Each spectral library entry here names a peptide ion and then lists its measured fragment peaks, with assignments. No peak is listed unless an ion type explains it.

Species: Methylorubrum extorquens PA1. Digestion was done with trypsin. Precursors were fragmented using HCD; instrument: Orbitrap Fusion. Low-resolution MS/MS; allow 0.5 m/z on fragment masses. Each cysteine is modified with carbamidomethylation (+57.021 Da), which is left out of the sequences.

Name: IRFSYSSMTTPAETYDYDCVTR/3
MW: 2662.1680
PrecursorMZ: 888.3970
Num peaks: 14
407.41 12 y(6)²⁺
579.18 100 b(10)-H2O²⁺
650.40 12 y(5)
667.60 9 b(5)
736.76 36 b(13)²⁺
745.69 81 y(12)²⁺
813.48 27 y(6)
814.51 9 y(6)+i
928.55 21 y(7)
944.64 9 a(8)
972.74 28 b(8)
1073.71 11 b(9)
1174.73 18 b(10)
1192.65 16 y(9)
Match probability: 99%

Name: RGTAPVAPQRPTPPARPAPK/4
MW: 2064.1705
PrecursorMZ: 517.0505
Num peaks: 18
242.22 28 b(5)²⁺
244.24 5 y(2)
386.27 44 b(4)
387.27 8 b(4)+i
471.83 26 y(13)³⁺
483.40 3 b(5)
495.59 11 y(14)³⁺
513.00 16 prec-H2O⁴⁺
552.48 10 b(16)³⁺
582.49 28 b(6)
583.40 14 b(6)+i
617.32 25 b(12)²⁺
653.58 12 b(7)
654.53 4 b(7)+i
707.31 100 y(13)²⁺
736.61 8 y(7)
742.81 49 y(14)²⁺
792.24 11 y(15)²⁺
Match probability: 99%

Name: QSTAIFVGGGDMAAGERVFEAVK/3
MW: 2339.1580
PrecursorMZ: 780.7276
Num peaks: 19
120.11 10 Imm-F
159.11 8 y(3)²⁺ or b(3)²⁺
198.04 7 b(2)-H2O
216.23 11 b(2)
246.03 8 y(2)
371.21 16 b(4)-NH3
388.27 9 b(4)
446.38 7 y(4)
489.39 8 y(8)²⁺
501.25 8 b(5)
644.85 10 b(14)-H2O²⁺
769.07 20 y(15)²⁺
775.08 100 prec-H2O³⁺
797.65 69 y(16)²⁺
847.22 42 y(17)²⁺
920.72 62 y(18)²⁺
939.15 10 b(19)-H2O²⁺
977.67 7 y(8)
1054.12 10 y(21)-H2O²⁺
Match probability: 99%